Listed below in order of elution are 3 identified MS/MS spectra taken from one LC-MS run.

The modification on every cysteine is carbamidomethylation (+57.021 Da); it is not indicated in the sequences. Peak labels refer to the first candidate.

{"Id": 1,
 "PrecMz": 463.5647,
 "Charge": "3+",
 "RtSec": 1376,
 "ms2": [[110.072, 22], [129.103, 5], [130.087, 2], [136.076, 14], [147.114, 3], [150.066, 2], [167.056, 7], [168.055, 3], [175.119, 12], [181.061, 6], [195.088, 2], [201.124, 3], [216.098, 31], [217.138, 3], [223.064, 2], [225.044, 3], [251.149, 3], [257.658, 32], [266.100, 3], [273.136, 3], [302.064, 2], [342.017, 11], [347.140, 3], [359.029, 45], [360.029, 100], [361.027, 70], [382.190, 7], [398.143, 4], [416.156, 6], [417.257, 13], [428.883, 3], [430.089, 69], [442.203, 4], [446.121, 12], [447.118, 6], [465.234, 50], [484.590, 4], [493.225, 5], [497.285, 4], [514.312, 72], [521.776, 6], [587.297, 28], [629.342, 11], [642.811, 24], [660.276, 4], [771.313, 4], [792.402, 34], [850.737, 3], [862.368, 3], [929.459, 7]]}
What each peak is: 175.119 (y1); 417.257 (y3); 514.312 (y4); 257.658 (y4++); 629.342 (y5); 792.402 (y6); 929.459 (y7); 465.234 (y7++); 521.776 (y8++); 587.297 (y9++); 216.098 (b2); 347.140 (b3); 497.285 (y4-NH3); 642.811 (y10-NH3++); 251.149 (int(LH)); 382.190 (int(MLH)); 416.156 (int(HYD)); 110.072 (imm H); 136.076 (imm Y)
Ranked matches: {"SQMLHYDPNKR": "99%"}
Mods: none
Elemental formula: C59H93N19O18S
Theoretical neutral mass: 1387.6667 Da
Neutral mass: 1387.672 Da
Stretches of unproven order: S1-Q2, N9-K10

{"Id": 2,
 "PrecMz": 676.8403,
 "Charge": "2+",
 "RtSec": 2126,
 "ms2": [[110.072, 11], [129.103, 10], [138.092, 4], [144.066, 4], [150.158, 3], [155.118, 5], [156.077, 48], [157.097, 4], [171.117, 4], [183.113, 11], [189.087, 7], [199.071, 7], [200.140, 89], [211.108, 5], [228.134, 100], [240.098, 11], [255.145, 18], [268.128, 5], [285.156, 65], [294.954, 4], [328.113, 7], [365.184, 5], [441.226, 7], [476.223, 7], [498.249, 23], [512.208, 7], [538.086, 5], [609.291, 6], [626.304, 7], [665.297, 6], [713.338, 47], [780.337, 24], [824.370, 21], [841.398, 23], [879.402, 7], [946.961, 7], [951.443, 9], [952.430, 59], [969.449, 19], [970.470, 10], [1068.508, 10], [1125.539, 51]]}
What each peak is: 156.077 (y1); 255.145 (y2); 441.226 (y3); 498.249 (y4); 626.304 (y5); 713.338 (y6); 841.398 (y7); 969.449 (y8); 1125.539 (y10); 228.134 (b2); 285.156 (b3); 824.370 (y7-NH3); 951.443 (y8-H2O); 952.430 (y8-NH3); 476.223 (y8-H2O++); 211.108 (b2-NH3); 268.128 (b3-NH3); 200.140 (a2); 129.103 (int(GV-CO)); 157.097 (int(GV)); 110.072 (imm H)
Ranked matches: {"NLGVQQSQGWVH": "99%"}
Mods: none
Elemental formula: C59H89N19O18
Theoretical neutral mass: 1351.6633 Da
Neutral mass: 1351.666 Da
Stretches of unproven order: N1-L2

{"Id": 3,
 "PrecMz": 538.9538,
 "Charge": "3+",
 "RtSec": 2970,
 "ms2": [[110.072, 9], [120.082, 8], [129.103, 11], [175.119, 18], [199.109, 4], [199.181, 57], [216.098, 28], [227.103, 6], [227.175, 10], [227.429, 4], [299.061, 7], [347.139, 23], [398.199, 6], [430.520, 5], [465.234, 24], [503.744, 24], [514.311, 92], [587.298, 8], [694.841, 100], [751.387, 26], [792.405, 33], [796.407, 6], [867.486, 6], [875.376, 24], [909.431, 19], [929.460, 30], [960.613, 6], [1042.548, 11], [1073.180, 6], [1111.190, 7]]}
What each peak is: 175.119 (y1); 514.311 (y4); 792.405 (y6); 929.460 (y7); 465.234 (y7++); 1042.548 (y8); 587.298 (y9++); 694.841 (y11++); 751.387 (y12++); 227.175 (b2); 199.181 (a2); 216.098 (int(SQ)); 347.139 (int(SQM)); 110.072 (imm H)
Ranked matches: {"LLSQMLHYDPNKR": "99%"}
Mods: none
Elemental formula: C71H115N21O20S
Theoretical neutral mass: 1613.8348 Da
Neutral mass: 1613.840 Da
Stretches of unproven order: S3-Q4, Y8-D9, P10-K12

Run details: The material is from Homo sapiens. Peptides were fragmented with HCD.